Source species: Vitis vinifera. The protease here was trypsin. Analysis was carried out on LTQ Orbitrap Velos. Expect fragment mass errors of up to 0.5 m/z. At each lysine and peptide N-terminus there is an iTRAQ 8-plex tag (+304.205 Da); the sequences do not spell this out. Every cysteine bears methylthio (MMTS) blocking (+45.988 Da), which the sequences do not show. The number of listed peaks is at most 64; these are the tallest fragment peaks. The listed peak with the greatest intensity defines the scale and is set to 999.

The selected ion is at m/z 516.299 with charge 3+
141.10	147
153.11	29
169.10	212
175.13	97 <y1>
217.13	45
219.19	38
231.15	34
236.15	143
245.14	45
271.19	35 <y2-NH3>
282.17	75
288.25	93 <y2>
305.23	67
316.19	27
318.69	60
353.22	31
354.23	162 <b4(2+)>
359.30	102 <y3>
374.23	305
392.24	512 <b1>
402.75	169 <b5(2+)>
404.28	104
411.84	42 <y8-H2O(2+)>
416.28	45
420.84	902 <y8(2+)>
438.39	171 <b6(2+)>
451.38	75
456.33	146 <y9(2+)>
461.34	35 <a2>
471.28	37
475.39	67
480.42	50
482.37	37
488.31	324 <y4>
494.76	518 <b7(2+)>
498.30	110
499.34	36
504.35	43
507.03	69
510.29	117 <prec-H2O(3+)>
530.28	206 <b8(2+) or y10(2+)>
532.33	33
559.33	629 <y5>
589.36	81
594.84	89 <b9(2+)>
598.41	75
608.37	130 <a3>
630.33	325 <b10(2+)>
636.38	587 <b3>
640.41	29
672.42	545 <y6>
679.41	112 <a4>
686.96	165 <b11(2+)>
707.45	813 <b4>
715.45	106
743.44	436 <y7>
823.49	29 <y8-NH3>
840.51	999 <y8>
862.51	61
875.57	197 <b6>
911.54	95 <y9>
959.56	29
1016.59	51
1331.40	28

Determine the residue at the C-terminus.
It is arginine (R).

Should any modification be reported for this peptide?
No modification to report.

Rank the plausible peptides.
* SPFAPALAEALR [confident, 99%]